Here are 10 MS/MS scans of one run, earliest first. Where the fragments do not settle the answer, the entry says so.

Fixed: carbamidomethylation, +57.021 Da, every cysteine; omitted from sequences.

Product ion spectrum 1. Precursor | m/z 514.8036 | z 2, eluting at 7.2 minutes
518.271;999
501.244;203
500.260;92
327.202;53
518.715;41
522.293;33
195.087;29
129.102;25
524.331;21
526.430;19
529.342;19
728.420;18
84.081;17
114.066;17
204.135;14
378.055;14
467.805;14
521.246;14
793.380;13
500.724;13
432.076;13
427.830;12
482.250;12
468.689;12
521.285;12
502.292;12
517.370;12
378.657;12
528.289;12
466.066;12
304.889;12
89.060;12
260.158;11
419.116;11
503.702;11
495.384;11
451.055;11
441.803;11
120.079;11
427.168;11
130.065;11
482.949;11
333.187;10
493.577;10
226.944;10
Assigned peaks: {"b2": 195.087, "y1-H2O": 129.102, "b7": 728.420, "Imm-K-NH3": 84.081, "y2": 204.135}
First choice: GHILHGLPGK [0.90]
Calculated monoisotopic mass: 1027.5927 Da
Neutral mass: 1027.593 Da

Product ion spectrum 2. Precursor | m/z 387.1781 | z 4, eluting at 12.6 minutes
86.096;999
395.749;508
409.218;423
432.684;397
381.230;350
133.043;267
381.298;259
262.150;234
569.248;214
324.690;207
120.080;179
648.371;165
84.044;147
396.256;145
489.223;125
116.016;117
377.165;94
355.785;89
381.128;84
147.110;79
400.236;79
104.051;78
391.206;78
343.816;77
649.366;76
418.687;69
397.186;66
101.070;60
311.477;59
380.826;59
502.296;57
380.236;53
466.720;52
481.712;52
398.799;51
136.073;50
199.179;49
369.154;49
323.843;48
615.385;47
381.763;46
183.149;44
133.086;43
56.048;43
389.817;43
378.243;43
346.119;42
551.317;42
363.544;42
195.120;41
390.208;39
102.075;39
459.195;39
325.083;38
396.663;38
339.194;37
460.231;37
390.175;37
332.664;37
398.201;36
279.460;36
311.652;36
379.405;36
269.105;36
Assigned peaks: {"Imm-L/I": 86.096, "y3": 409.218, "b7²⁺": 432.684, "Imm-C(cam)": 133.043, "y2": 262.150, "y4": 569.248, "Imm-F": 120.080, "Imm-Q-NH3": 84.044, "b8²⁺": 489.223, "Imm-M": 104.051, "y3-H2O": 391.206, "y6-NH3²⁺": 397.186, "Imm-Q": 101.070, "int GCQ": 346.119, "y5-H2O²⁺": 332.664, "b2": 269.105}
First choice: MHHIGCQLCFSR [0.90]
Calculated monoisotopic mass: 1544.6799 Da
Neutral mass: 1544.683 Da

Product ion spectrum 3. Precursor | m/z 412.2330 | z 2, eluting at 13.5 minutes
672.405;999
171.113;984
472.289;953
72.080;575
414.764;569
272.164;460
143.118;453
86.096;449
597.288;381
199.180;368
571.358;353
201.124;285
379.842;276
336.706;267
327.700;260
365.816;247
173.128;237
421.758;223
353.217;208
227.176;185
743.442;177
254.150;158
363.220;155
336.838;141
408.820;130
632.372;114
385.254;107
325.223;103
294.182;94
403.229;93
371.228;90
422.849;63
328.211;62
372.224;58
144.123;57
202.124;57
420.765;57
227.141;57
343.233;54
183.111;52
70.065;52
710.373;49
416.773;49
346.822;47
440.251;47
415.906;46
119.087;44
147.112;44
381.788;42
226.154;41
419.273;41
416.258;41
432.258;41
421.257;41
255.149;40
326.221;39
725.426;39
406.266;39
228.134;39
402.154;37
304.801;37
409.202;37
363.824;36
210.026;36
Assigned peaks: {"Imm-L/I": 86.096, "y5": 597.288, "a2": 199.180, "b2": 227.176, "y2": 294.182, "p-H2O²⁺": 403.229, "y6": 710.373, "y1": 147.112}
First choice: LLTSDFK [0.90]
Calculated monoisotopic mass: 822.4487 Da
Neutral mass: 822.451 Da

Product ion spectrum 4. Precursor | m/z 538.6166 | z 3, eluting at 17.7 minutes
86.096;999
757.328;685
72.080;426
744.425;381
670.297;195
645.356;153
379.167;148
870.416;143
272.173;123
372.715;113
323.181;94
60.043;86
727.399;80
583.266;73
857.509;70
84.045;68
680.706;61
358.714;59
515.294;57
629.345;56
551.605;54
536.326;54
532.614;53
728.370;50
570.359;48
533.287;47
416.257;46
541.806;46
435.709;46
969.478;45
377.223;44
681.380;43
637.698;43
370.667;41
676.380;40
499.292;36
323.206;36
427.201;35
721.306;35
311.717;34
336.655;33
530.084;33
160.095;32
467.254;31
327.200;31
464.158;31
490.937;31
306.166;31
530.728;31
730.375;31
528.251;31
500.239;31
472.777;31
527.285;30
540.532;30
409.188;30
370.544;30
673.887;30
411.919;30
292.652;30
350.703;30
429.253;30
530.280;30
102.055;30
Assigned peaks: {"Imm-L/I": 86.096, "y6": 757.328, "Imm-V": 72.080, "b7": 744.425, "y5": 670.297, "b6": 645.356, "y6²⁺": 379.167, "y7": 870.416, "b7²⁺": 372.715, "b6²⁺": 323.181, "a1": 60.043, "b7-NH3": 727.399, "y4": 583.266, "b8": 857.509, "Imm-Q-NH3": 84.045, "p-H2O³⁺": 532.614, "y7²⁺": 435.709, "y8": 969.478, "b5-H2O": 499.292, "y7-NH3²⁺": 427.201, "b9²⁺": 472.777, "b8²⁺": 429.253}
First choice: SSKITQVISSCFTR [0.90]
Calculated monoisotopic mass: 1612.8243 Da
Neutral mass: 1612.828 Da

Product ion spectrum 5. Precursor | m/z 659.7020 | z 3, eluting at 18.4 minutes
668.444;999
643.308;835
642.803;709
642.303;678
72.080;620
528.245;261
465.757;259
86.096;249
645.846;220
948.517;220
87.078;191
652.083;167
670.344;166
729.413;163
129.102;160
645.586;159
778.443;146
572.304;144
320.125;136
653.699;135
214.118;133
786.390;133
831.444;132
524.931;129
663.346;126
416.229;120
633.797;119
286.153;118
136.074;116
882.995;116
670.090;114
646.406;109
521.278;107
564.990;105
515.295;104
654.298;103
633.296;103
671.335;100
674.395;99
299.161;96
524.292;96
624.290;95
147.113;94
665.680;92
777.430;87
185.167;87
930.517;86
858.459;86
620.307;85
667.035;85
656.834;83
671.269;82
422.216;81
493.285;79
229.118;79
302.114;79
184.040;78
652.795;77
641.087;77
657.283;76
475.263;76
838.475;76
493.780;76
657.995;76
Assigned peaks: {"Imm-V": 72.080, "b9²⁺": 465.757, "Imm-L/I": 86.096, "y8": 948.517, "y1-H2O": 129.102, "y14²⁺": 778.443, "p-H2O³⁺": 653.699, "b2": 214.118, "b8": 831.444, "y5": 663.346, "b8²⁺": 416.229, "b5": 521.278, "b10²⁺": 515.295, "y9²⁺": 524.292, "y1": 147.113, "b9": 930.517, "b4": 422.216, "a5": 493.285}
First choice: VNAHVPVNVVATIQMKEK [0.90]
Calculated monoisotopic mass: 1976.0877 Da
Neutral mass: 1976.084 Da

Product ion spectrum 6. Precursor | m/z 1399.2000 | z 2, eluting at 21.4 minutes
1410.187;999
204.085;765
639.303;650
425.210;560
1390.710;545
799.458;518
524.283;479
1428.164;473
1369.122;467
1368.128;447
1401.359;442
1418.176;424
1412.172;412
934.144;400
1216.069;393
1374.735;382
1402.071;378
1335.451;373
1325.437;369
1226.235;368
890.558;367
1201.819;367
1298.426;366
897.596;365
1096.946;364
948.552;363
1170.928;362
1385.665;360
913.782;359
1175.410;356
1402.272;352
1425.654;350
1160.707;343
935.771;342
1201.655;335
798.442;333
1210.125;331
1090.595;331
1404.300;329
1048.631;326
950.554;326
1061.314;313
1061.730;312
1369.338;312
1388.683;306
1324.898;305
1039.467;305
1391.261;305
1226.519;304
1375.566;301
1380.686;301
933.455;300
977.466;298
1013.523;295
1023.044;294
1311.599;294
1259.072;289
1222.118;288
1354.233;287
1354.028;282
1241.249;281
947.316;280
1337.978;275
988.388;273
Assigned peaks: {"y5": 639.303, "y3": 425.210, "p-NH3²⁺": 1390.710, "y4": 524.283, "b8": 948.552, "b10": 1160.707, "b17-H2O²⁺": 1013.523, "b21-NH3²⁺": 1222.118}
First choice: IIETLQHIVLNNQQDFHDDVSYR [0.60]
Neutral mass: 2796.385 Da

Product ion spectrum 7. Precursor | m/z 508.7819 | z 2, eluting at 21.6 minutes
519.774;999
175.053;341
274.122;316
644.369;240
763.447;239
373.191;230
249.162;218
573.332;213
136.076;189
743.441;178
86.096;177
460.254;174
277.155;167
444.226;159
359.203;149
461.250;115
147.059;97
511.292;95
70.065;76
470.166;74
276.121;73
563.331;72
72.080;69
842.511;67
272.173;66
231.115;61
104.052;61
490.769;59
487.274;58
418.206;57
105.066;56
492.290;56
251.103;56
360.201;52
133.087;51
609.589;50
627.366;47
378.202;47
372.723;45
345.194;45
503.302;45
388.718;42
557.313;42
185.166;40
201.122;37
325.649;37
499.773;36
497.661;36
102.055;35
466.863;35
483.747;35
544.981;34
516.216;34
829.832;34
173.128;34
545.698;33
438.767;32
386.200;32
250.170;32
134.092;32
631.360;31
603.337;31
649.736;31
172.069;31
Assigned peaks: {"b2": 274.122, "y5": 573.332, "y7": 743.441, "Imm-L/I": 86.096, "y4": 460.254, "b4": 444.226, "Imm-P": 70.065, "y3-H2O": 345.194, "b5": 557.313, "p-H2O²⁺": 499.773}
First choice: ICGILPSTR [0.85]
Calculated monoisotopic mass: 1015.5485 Da
Neutral mass: 1015.549 Da

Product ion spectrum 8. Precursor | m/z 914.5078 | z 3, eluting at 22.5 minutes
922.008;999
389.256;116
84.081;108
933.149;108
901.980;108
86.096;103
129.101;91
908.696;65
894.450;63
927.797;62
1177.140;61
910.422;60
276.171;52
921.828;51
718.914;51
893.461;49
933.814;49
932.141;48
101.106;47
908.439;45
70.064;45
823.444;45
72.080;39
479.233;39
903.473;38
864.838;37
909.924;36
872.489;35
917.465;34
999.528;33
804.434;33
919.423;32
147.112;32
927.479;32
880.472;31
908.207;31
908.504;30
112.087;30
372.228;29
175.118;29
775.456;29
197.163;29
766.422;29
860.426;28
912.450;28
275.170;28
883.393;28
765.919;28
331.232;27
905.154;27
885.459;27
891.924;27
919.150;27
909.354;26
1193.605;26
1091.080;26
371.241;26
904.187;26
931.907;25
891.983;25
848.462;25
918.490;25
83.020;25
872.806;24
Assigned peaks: {"b3": 389.256, "Imm-K-NH3": 84.081, "Imm-L/I": 86.096, "y1-H2O": 129.101, "y23²⁺": 1177.140, "b2": 276.171, "y13²⁺": 718.914, "a1": 101.106, "Imm-P": 70.064, "Imm-V": 72.080, "y9": 999.528, "y1": 147.112, "p-H2O³⁺": 908.504, "b3-NH3": 372.228, "y14²⁺": 775.456, "y3": 331.232, "b21²⁺": 1091.080, "b3-H2O": 371.241, "b8": 848.462}
First choice: KFLPGYAAGASELPLKVHETAVMALK [0.90]
Calculated monoisotopic mass: 2740.4986 Da
Neutral mass: 2740.502 Da

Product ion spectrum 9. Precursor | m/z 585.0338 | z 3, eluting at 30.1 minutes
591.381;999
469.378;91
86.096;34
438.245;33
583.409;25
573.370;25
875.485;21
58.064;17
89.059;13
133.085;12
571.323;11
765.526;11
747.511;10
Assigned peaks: {"Imm-L/I": 86.096, "y7²⁺": 438.245, "y7": 875.485, "b7": 765.526, "b7-H2O": 747.511}
First choice: IKLPVITIPEELFLK [0.60]
Neutral mass: 1752.080 Da

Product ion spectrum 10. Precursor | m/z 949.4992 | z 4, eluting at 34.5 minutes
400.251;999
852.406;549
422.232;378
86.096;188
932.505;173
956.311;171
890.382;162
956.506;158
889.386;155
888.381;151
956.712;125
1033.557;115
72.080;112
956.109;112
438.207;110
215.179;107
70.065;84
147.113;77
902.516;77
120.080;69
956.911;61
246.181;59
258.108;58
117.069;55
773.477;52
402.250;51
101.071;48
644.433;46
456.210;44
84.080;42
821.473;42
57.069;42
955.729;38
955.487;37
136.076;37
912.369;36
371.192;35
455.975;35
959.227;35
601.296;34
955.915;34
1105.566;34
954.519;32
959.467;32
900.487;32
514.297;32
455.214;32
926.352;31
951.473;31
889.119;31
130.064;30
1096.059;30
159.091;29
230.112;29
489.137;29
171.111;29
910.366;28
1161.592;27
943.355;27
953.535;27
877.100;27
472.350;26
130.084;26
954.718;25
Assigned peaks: {"Imm-L/I": 86.096, "y9": 1033.557, "Imm-V": 72.080, "Imm-P": 70.065, "y1": 147.113, "y8": 902.516, "y2": 246.181, "b2": 258.108, "y7": 773.477, "a1": 101.071, "y6": 644.433, "Imm-K-NH3": 84.080, "b3": 371.192, "b4-NH3": 455.214, "b20-NH3²⁺": 1096.059, "Imm-W": 159.091, "a2": 230.112, "y4": 472.350, "y1-NH3": 130.084}
First choice: QELTNWEIAQTVLVALHSSSPTQEVMEEATLIVK [0.90]
Calculated monoisotopic mass: 3793.9448 Da
Neutral mass: 3793.968 Da

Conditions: The protease here was trypsin. Fragmented by CID.